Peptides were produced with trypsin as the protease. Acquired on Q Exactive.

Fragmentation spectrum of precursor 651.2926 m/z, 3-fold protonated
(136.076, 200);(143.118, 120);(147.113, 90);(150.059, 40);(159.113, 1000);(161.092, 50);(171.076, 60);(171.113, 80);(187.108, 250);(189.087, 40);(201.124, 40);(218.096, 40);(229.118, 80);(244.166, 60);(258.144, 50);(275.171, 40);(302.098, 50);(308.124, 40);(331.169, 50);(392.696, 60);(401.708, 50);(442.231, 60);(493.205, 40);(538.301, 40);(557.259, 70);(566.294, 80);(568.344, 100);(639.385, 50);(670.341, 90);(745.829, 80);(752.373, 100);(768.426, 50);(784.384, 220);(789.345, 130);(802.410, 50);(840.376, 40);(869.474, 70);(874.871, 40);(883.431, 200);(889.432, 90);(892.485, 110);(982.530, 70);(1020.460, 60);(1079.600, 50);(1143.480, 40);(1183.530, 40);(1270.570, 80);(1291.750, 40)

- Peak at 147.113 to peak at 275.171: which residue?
  For a gap of 128.058, the match is glutamine (Q), with residue mass 128.059.

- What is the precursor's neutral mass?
  The value is 1950.856 Da, the product of (m/z − 1.00728) and 3.

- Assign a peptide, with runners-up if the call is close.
  SVSTSGYSYMHWYQQK
Estimated confidence: confident
Lower-ranked matches: nothing close

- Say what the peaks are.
  * 136.076 = immonium Y
* 147.113 = y(1)
* 159.113 = a(2)
* 161.092 = int. ST-CO
* 171.076 = int. ST-H2O
* 187.108 = b(2)
* 189.087 = int. ST
* 258.144 = y(2)-NH3
* 275.171 = y(2)
* 308.124 = int. SGY
* 566.294 = y(4)
* 745.829 = y(11)++
* 752.373 = y(5)
* 789.345 = y(12)++
* 874.871 = y(14)-NH3++
* 889.432 = y(6)
* 1183.530 = y(8)
* 1270.570 = y(9)

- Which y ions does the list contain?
  y1, y2, y4, y5, y6, y8, y9, y11 and y12.

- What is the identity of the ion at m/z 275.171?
  The ion y(2) gives the peak at m/z 275.171; it corresponds to the last 2 residues (QK), charge 1+.